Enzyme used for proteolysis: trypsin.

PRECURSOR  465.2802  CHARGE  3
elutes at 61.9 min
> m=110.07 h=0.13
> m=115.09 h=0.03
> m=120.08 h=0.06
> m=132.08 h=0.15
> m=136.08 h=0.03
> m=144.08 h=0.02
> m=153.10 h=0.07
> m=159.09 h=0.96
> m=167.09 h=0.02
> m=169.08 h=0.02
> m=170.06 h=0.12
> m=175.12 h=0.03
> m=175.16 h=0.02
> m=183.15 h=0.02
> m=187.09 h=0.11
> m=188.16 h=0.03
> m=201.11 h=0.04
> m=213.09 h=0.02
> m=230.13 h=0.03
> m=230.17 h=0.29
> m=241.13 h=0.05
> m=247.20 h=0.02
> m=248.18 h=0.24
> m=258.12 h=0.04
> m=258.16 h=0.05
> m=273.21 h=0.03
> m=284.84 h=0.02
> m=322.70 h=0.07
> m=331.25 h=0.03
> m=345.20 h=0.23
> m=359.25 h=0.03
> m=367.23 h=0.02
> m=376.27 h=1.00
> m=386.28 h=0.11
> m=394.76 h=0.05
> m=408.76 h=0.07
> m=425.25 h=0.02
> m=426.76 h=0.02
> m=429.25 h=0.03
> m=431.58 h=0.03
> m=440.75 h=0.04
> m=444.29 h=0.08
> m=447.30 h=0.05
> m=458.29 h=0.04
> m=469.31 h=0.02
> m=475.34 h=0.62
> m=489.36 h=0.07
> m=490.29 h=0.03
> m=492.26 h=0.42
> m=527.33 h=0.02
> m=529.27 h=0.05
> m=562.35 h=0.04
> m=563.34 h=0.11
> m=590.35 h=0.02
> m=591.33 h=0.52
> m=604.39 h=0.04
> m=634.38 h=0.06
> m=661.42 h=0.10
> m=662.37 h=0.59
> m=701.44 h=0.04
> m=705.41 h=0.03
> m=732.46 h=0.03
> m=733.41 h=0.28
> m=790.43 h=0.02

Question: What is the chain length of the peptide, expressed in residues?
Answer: 8 amino acid residues.

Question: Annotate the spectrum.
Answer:
376.27,y1
159.09,W immonium
475.34,y2
662.37,b4
591.33,b3
492.26,b2
230.17,cleaved tag
733.41,b5
345.20,b1
563.34,a3
661.42,y3
322.70,y3-17(2+)
120.08,F immonium
634.38,a4
258.12,int(AW)
705.41,a5
230.13,int(AW-28)
359.25,y1-17
732.46,y4

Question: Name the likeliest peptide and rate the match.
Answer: [+229.1629]-DFVAAWVK[+229.1629], probability 0.99

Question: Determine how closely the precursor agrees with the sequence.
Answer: Calculated m/z 465.2796 implies an error of +1.2 ppm.

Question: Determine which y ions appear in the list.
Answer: y1, y2, y3 and y4.

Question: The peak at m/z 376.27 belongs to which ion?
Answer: At m/z 376.27 the ion is y1, which denotes the last residue (K), charge 1+.

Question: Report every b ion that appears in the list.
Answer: b1, b2, b3, b4 and b5.